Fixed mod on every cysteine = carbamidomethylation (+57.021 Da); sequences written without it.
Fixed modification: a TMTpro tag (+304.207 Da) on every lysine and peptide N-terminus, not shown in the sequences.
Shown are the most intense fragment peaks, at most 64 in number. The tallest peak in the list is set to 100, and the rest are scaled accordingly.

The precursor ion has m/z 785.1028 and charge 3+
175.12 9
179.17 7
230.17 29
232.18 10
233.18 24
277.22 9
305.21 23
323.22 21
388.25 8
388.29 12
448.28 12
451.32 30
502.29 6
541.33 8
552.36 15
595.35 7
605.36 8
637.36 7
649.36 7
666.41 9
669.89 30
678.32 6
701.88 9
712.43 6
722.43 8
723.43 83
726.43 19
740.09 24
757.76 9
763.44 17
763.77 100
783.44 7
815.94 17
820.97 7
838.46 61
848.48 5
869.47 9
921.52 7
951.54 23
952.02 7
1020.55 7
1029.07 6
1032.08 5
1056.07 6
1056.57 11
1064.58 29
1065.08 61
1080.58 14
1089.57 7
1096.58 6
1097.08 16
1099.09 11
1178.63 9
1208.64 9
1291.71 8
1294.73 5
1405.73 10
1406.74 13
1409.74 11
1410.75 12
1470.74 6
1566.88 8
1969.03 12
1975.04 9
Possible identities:
1. M(+15.99)NFKQELN(+0.98)GNTK [99%]
Modifications: oxidation on M1 and deamidation on N8
Elemental formula: C84[13C]21H172N20[15N]6O31S
Monoisotopic mass: 2352.2929 Da
Precursor error: -2.7 ppm
Taxon: Homo sapiens
Observed mass: 2352.287 Da
Stretches of unproven order: M1-F3
Fragment matches: y1 451.32, y2 552.36, y3 666.41, y4 723.43, y5 838.46, y6 951.54, y7 1080.58, y8 1208.64, y9++ 820.97, b5++ 637.36, b6++ 701.88, b8++ 815.94, b2-CH4SO 502.29, b3-CH4SO 649.36, b8-CH4SO 1566.88, parent-CH4SO+++ 763.77, whole tag 305.21

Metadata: The specimen is from Homo sapiens. The digesting enzyme was trypsin. The peptide ions were fragmented by HCD; the mass spectrometer was Orbitrap Exploris 480.